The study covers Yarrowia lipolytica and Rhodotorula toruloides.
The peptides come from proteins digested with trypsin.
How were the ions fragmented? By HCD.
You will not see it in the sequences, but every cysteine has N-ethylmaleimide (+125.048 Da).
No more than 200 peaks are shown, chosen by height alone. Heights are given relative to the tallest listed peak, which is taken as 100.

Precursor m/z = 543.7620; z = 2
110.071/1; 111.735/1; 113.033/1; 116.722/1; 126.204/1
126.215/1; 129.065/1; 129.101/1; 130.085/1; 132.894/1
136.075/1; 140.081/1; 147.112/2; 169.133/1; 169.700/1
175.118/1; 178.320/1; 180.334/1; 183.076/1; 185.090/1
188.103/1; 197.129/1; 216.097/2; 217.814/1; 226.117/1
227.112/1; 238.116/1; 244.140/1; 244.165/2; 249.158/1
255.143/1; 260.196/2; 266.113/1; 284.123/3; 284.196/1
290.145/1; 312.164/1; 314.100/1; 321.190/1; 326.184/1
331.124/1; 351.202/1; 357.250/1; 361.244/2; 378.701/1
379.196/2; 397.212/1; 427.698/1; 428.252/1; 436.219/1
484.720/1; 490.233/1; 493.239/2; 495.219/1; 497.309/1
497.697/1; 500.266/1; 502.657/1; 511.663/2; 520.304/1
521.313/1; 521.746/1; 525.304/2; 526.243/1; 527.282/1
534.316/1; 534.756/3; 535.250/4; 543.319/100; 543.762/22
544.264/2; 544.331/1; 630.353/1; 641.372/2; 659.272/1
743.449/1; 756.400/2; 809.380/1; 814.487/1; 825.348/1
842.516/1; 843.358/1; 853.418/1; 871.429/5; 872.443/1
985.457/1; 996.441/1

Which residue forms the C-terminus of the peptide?
That is lysine (K).

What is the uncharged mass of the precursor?
Result 1085.509 Da; calc: (m/z − 1.00728) × 2.

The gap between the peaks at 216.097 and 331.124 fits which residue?
A gap of 115.027 fits aspartate (D), residue mass 115.027.

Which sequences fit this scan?
TNDDGRPSPK
Posterior probability: 99%

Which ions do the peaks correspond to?
* 147.11 = y1
* 244.17 = y2
* 428.25 = y4
* 641.37 = y6
* 321.19 = y6^2+
* 756.40 = y7
* 378.70 = y7^2+
* 871.43 = y8
* 436.22 = y8^2+
* 985.46 = y9
* 493.24 = y9^2+
* 216.10 = b2
* 331.12 = b3
* 659.27 = b6
* 843.36 = b8
* 129.10 = y1-H2O
* 130.09 = y1-NH3
* 853.42 = y8-H2O
* 427.70 = y8-NH3^2+
* 484.72 = y9-NH3^2+
* 314.10 = b3-NH3
* 825.35 = b8-H2O
* 188.10 = a2
* 534.76 = precursor-H2O^2+
* 535.25 = precursor-NH3^2+
* 543.76 = precursor^2+
* 185.09 = int. PS
* 544.26 = precursor^2+ iso1

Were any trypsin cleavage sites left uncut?
The peptide contains none.